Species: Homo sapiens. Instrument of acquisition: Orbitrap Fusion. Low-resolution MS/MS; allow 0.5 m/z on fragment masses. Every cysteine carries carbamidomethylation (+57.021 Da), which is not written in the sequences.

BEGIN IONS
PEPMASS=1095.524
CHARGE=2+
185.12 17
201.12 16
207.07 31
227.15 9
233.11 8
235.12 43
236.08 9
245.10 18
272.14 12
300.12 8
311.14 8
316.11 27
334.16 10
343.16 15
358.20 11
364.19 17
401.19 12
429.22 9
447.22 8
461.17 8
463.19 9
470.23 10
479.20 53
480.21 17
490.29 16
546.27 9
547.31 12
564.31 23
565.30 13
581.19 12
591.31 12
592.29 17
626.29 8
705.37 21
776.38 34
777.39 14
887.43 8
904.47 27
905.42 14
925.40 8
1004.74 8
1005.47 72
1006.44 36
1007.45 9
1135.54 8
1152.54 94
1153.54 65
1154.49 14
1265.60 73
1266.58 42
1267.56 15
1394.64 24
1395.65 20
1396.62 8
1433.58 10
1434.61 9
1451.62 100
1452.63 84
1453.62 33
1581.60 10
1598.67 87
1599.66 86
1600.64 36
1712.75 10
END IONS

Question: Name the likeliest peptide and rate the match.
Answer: YAEDIFGELFTQANTFASR[Label:13C(6)15N(4)] - almost certain, 99%

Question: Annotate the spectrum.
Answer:
185.12 → y1
207.07 → a2
235.12 → b2
272.14 → y2
343.16 → y3
364.19 → b3
461.17 → b4-H2O
479.20 → b4
480.21 → b4 13C
490.29 → y4
564.31 → a5
591.31 → y5
592.29 → b5
705.37 → y6
776.38 → y7
777.39 → y7 13C
887.43 → y8-NH3
904.47 → y8
905.42 → y8 13C
925.40 → b8
1005.47 → y9
1006.44 → y9 13C
1135.54 → y10-NH3
1152.54 → y10
1153.54 → y10 13C
1265.60 → y11
1266.58 → y11 13C
1394.64 → y12
1395.65 → y12 13C
1451.62 → y13
1452.63 → y13 13C
1598.67 → y14

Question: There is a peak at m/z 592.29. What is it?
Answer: m/z 592.29, ion b5, the first 5 residues (YAEDI), charge 1+.

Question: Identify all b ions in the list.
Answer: b2, b3, b4, b5 and b8.

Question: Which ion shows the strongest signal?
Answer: The peak at m/z 1451.62 is assigned to y13, which represents the last 13 residues (GELFTQANTFASR), charge 1+.